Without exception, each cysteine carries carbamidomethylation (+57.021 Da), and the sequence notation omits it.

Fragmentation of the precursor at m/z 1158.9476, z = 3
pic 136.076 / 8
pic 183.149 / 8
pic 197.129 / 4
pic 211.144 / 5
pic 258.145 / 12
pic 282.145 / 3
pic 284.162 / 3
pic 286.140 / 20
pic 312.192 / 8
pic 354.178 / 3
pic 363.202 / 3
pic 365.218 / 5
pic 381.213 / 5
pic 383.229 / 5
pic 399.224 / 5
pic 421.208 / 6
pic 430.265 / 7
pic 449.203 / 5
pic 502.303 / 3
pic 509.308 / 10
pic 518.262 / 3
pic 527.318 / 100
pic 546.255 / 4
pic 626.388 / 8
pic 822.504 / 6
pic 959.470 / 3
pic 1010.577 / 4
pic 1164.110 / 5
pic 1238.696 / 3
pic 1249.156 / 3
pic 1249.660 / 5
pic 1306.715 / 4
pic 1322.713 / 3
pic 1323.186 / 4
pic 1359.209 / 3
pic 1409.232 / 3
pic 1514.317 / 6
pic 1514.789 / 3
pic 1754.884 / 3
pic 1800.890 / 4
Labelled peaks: 527.318 = y5, 286.140 = b3, 258.145 = a3, 509.308 = y5-H2O, 312.192 = int PLT, 136.076 = immonium Y, 626.388 = y6, 183.149 = int PL-CO, 430.265 = y4, 421.208 = a4, 822.504 = y8, 381.213 = int VPPS, 211.144 = int PL, 383.229 = int PLTA, 449.203 = b4, 1164.110 = y21^2+, 197.129 = int PV, 546.255 = b5, 1010.577 = y10, 1514.789 = b28-NH3^2+, 282.145 = int PPS, 518.262 = a5, 1322.713 = y24^2+, 1238.696 = y12, 354.178 = int PQQ, 284.162 = int SPV
Proposed sequence: N[Deamidated]GIYPLTAFGLPRPQQPQQEEVTSPVVPPSVK (probable, 90%)
Modified residues: deamidation on N1; Molecular formula: C158H248N40O48; Precursor mass error: +0.4 ppm; Protein's organism: Homo sapiens; Residues the ladder does not order: N1-I3, L6-A8, F9-L11, P12-E20, E21-V22, T23-S24, P25-V26, P29-K32

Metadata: This one is from Homo sapiens. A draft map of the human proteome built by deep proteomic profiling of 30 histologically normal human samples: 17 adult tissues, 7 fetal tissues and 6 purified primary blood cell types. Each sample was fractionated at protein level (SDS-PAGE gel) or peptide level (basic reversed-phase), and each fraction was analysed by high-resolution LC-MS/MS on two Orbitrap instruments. Recorded for this sample: clinical group: histologically normal; time: adult; material: testis; extract: basic reversed-phase peptide fractionation; method: basic reversed-phase fractionation, LTQ Orbitrap Elite; fraction: 03. Peptides were generated by digestion with trypsin. Fragmentation method: HCD.